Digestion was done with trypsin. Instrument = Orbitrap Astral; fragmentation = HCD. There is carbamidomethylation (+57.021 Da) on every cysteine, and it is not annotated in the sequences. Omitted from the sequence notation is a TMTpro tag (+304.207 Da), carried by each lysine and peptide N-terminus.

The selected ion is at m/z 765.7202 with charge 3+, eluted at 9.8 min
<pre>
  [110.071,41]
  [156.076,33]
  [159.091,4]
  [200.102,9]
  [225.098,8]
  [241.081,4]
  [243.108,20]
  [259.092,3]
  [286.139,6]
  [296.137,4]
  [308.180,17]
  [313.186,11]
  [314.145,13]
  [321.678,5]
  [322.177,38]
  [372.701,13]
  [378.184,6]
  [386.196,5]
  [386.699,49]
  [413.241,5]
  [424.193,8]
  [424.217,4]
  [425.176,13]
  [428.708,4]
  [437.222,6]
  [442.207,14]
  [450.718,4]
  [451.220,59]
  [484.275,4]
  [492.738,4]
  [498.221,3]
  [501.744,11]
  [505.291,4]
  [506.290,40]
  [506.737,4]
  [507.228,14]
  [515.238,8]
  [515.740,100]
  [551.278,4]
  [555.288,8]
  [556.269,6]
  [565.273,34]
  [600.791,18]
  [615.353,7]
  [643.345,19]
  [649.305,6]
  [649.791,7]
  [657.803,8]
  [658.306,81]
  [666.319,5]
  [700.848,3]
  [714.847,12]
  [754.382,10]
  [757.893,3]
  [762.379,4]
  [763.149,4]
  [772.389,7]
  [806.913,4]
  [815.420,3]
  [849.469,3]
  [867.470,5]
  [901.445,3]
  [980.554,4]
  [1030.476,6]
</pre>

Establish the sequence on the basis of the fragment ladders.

Taking the precursor at m/z 765.7202 with its charge of 3+, we get a neutral mass of 2294.139 Da.

y ions in order from the C-terminus, measured from water plus a proton (19.018):
y1 156.076: +137.058 = H
y2 243.108: +87.032 = S
y3 314.145: +71.037 = A
y4 442.207: +128.062 = Q
y5 555.288: +113.081 = L/I
y7 754.382: +199.094 = tentatively A + Q, order unknown
y8 867.470: +113.088 = L/I
y9 980.554: +113.084 = L/I
From: last y ion; to: whole peptide (MH+); difference: 1314.59 = a gap of unknown composition

From a start of one proton (1.007), the b ions read from the N-terminal end:
b2 506.290: +505.283 = tentatively N + S, after taking off the terminal +304.21, order unknown
b3 643.345: +137.055 = H
b4 772.389: +129.044 = E
b6 1030.476: +258.087 = possibly E + E

b 1030.476 plus y 980.554 differs from the neutral mass plus two protons by 285.12 = a gap of unknown composition

That gives (505.283 Da)HE(258.087 Da)(285.12 Da)LL(199.094 Da)LQASH; these steps do not settle the rest. I and L are not distinguished.

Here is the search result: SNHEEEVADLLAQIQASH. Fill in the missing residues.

505.283 = (+304.21)-SN (calculated 505.282)
258.087 = EE (calculated 258.085)
285.12 = VAD (calculated 285.132)
199.094 = AQ (calculated 199.096)
The peptide's calculated mass is 2294.146 Da.

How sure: 99%
Fragment ions:
515.740: b6^2+
658.306: b9^2+
451.220: b5^2+
386.699: b4^2+
110.071: imm H
506.290: b2
322.177: b3^2+
565.273: b7^2+
156.076: y1
243.108: y2
643.345: b3
600.791: b8^2+
442.207: y4
507.228: b6-NH3^2+
314.145: y3
425.176: y4-NH3
714.847: b10^2+
313.186: internal LAQ
754.382: y7
200.102: internal AQ
555.288: y5
424.193: y4-H2O
225.098: y2-H2O
649.791: b9-NH3^2+
772.389: b4
615.353: a3
1030.476: b6
556.269: b7-H2O^2+
378.184: b4-NH3^2+
649.305: b9-H2O^2+
286.139: internal VAD
413.241: internal ADLL
867.470: y8
666.319: y6-NH3
980.554: y9
806.913: b12^2+
296.137: y3-H2O
241.081: internal EE-H2O
506.737: b6-H2O^2+
762.379: y14^2+
259.092: internal EE